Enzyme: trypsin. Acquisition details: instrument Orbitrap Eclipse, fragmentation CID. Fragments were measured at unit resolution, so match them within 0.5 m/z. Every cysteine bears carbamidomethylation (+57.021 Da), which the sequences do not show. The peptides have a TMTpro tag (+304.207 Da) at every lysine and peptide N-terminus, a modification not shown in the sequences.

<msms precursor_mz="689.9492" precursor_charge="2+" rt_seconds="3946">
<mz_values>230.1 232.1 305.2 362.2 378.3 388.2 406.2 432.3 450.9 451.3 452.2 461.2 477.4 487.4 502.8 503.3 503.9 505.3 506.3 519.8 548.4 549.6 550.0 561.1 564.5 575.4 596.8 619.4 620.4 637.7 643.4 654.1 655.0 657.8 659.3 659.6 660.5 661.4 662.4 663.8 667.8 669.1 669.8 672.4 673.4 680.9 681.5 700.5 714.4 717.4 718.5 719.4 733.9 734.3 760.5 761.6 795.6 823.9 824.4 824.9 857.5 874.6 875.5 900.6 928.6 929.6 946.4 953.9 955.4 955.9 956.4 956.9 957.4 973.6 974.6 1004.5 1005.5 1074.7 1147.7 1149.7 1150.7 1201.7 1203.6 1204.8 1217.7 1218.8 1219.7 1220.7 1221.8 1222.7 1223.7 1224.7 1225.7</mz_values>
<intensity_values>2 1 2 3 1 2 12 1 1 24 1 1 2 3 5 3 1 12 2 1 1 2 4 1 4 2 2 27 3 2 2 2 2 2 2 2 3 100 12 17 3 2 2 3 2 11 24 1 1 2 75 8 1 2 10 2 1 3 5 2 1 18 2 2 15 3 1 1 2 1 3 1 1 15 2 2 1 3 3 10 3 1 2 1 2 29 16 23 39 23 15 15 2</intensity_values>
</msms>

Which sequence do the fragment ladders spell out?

With a charge of 2+, the precursor at m/z 689.9492 amounts to 1377.884 Da as a neutral molecule.

y ladder, starting at 19.018 for water plus a proton, read from the C-terminus:
y1 451.3: +432.3 = K(+304.21)
y2 564.5: +113.2 = L/I
y3 661.4: +96.9 = P
y4 760.5: +99.1 = V
y5 874.6: +114.1 = N
y6 973.6: +99.0 = V
Subtract the last y ion from the whole peptide (MH+): 405.3 = T with the terminal +304.21

b ladder, read from the N-terminal end, beginning with a proton (1.007):
b1 406.2: +405.2 = T with the terminal +304.21
b2 505.3: +99.1 = V
b3 619.4: +114.1 = N
b4 718.5: +99.1 = V
b6 928.6: +210.1 = perhaps L/I + P (order unknown)
Going from the last b ion to the whole peptide (MH+ minus water): 432.3 = K(+304.21)

Match: TVNVPLK, calculated mass 1377.884 Da. The steps do not tell L from I, so the letters chosen there are not shown by the ladders.

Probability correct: 99%
Assigned peaks:
* 406.2 = b(1)
* 451.3 = y(1)
* 452.2 = y(1) isotope
* 477.4 = a(2)
* 505.3 = b(2)
* 506.3 = b(2) isotope
* 564.5 = y(2)
* 619.4 = b(3)
* 620.4 = b(3) isotope
* 661.4 = y(3)
* 662.4 = y(3) isotope
* 680.9 = parent-H2O 2+
* 718.5 = b(4)
* 719.4 = b(4) isotope
* 760.5 = y(4)
* 761.6 = y(4) isotope
* 874.6 = y(5)
* 875.5 = y(5) isotope
* 928.6 = b(6)
* 929.6 = b(6) isotope
* 973.6 = y(6)
* 974.6 = y(6) isotope